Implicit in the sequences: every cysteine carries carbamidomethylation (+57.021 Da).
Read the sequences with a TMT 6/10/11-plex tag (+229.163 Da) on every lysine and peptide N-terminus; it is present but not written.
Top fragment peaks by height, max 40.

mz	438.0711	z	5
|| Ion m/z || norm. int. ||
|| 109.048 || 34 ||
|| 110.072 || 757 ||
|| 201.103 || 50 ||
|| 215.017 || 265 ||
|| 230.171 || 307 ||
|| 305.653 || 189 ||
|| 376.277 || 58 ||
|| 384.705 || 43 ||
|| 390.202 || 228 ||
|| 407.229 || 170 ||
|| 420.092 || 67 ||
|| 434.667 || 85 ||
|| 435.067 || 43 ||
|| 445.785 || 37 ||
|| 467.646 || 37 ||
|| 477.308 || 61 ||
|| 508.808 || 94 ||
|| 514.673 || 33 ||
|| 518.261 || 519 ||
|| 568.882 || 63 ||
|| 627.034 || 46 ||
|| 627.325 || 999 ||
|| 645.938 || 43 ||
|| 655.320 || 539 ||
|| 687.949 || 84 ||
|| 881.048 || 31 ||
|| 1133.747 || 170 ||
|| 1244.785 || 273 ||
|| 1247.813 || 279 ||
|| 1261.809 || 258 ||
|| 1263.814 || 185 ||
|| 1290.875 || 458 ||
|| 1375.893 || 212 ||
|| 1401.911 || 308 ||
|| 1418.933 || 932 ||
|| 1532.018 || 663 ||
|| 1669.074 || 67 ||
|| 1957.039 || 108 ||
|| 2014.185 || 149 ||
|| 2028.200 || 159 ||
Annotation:
110.072 immonium H
230.171 intact tag
376.277 y1
384.705 b4++
390.202 b1
434.667 prec-NH3^5
518.261 b2
627.325 a3
645.938 y5++
655.320 b3
1290.875 y5
1401.911 y6-NH3
1418.933 y6
1532.018 y7
1669.074 y8
Possible identities: {"CQHLQAEKKK": 0.99}
Mods: only the fixed ones
Molecular formula: C85[13C]16H172N22[15N]4O24S
Precursor mass error: +0.7 ppm
Share of listed intensity explained: 66%
Cleavages seen: 6 of 9
Organism: Homo sapiens
Observed mass: 2185.319 Da

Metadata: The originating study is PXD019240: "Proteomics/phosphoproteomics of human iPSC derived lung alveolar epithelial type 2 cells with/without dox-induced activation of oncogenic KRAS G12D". Sample origin: Homo sapiens. Sample conditions: strain: iPSC line with NKX2-1 GFP and SFTPC tdTomato reporters; material: iPSC-derived alveolar epithelial type 2 cells; genotype: doxycycline-inducible KRAS G12D in AAVS1; extract: whole proteome; tmt mix: doxycycline vs vehicle. Digestion enzyme: trypsin. The mass spectrometer used for acquisition was Q Exactive HF-X. These are deconvoluted peaks, so an ion of higher charge, the precursor included, can appear at its 1+ m/z.